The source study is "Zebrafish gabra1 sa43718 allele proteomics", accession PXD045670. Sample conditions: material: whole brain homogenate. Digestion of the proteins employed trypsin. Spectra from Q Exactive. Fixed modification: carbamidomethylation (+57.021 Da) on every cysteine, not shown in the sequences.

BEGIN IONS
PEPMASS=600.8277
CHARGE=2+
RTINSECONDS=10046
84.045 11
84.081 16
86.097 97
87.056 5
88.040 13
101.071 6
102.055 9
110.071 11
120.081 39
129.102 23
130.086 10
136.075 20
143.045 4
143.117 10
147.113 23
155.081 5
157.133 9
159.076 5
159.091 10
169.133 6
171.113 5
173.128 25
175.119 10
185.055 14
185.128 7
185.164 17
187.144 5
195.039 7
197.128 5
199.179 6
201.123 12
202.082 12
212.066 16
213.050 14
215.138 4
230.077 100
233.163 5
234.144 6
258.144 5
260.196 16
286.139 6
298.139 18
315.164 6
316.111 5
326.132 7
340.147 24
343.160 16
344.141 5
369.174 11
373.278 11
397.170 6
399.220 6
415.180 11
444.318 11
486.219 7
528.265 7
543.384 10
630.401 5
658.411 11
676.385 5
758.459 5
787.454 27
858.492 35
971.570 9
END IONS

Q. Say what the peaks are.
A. y1 +K (147.113), y2 +L (260.196), y3 +L (373.278), y4 +A (444.318), y5 +V (543.384), y6 +D (658.411), y7 +E (787.454), y8 +A (858.492), y9 +L (971.570), b2 +DN (230.077), b3 +L (343.160), y1-H2O (129.102), y1-NH3 (130.086), b2-H2O (212.066), b2-NH3 (213.050), b3-NH3 (326.132), b4-NH3 (397.170), a1 (88.040), a2 (202.082), a3 (315.164), VA-CO internal (143.117), LA-CO internal (157.133), VA internal (171.113), LA internal (185.128), DVA internal (286.139), AED internal (316.111), EDV internal (344.141), DVAL internal (399.220), AEDV internal (415.180), imm. E-H2O (84.045), imm. K-NH3 (84.081), imm. L/I (86.097), imm. N (87.056), imm. E (102.055)

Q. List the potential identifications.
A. DNLAEDVALLK (confident)

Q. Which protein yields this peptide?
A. Peripherin (prph, Q502Q7), residues 149 to 159.

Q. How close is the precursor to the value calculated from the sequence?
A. The calculated value is m/z 600.8272, and the resulting error is +0.9 ppm.

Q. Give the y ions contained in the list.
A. y1, y2, y3, y4, y5, y6, y7, y8 and y9.

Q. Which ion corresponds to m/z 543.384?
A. The ion observed at m/z 543.384 is y5. It represents the last 5 residues (VALLK), charge 1+.